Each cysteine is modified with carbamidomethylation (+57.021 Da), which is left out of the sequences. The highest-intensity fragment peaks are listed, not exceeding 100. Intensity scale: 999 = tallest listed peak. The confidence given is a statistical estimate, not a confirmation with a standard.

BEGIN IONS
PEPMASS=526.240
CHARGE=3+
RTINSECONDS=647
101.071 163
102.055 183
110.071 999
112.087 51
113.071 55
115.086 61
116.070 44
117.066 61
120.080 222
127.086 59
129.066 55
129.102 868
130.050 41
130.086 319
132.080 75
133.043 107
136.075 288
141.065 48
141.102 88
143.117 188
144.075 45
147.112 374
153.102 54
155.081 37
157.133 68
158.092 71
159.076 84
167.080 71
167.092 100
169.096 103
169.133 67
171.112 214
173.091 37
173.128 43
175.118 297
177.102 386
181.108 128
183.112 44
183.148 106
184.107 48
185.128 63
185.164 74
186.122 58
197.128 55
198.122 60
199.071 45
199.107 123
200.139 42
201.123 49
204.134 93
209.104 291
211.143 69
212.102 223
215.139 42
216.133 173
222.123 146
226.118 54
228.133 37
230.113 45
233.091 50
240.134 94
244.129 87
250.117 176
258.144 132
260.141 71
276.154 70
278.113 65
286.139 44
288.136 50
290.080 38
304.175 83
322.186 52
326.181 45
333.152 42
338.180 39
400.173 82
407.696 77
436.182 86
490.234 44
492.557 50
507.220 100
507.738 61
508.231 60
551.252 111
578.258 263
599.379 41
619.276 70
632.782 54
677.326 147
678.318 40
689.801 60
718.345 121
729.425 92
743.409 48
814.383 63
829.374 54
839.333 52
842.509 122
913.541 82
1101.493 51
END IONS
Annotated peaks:
| m/z | ion |
|---|---|
| 147.11 | y1 |
| 276.15 | y2 |
| 436.18 | y3 |
| 507.22 | y4 |
| 578.26 | y5 |
| 677.33 | y6 |
| 814.38 | y7 |
| 407.70 | y7++ |
| 507.74 | y9++ |
| 1101.49 | y10 |
| 551.25 | y10++ |
| 632.78 | y11++ |
| 689.80 | y12++ |
| 492.56 | y13+++ |
| 199.11 | b2 |
| 129.10 | y1-H2O |
| 130.09 | y1-NH3 |
| 258.14 | y2-H2O |
| 171.11 | a2 |
| 102.06 | E immonium |
| 110.07 | H immonium |
| 133.04 | C(cam) immonium |
| 136.08 | Y immonium |
Call: TPNYSAEHVAACEK [confident]
Mods: only the fixed ones
Matched intensity: 43%
Cleavages seen: 12 of 13
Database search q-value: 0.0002
Neutral mass: 1575.698 Da
Residues whose order the peaks leave open: A6-E7

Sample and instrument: The peptides result from digestion with trypsin. Instrument = Q Exactive HF; fragmentation = HCD.